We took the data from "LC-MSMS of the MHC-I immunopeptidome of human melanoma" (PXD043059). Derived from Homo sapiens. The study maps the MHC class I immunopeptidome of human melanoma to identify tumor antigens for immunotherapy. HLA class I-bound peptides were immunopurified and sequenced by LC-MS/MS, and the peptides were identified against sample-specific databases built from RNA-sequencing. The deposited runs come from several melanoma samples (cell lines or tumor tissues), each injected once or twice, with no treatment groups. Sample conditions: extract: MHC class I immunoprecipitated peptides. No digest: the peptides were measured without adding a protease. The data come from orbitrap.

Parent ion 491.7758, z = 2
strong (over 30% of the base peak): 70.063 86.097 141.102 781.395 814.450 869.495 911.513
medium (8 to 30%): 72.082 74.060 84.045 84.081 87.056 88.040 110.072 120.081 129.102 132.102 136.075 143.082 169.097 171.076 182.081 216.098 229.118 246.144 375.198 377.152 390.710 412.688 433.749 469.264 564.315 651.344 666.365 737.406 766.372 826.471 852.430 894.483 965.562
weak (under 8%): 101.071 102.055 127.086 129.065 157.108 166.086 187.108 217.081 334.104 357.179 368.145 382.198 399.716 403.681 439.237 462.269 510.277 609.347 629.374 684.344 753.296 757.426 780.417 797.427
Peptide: APGQRVQNL (confident, 99%)
Mods: none; Molecular formula: C41H71N15O13; Mass error: +1.5 ppm; Share of listed intensity explained: 50%; Bond coverage: 8 of 8; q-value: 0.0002; Protein's organism: Homo sapiens; Measured neutral mass: 981.537 Da
Assignments: imm(P) (70.06), imm(V) (72.08), imm(Q-NH3) (84.05), imm(L/I) (86.10), imm(N) (87.06), imm(Q) (101.07), y1 (132.10), a2 (141.10), b2 (169.10), y2-NH3 (229.12), y2 (246.14), y3-NH3 (357.18), b5 (510.28), b6 (609.35), y5 (629.37), PGQRVQ internal (666.37), b7 (737.41), y6 (757.43), y7-NH3 (797.43), y7 (814.45), y8-NH3 (894.48), y8 (911.51)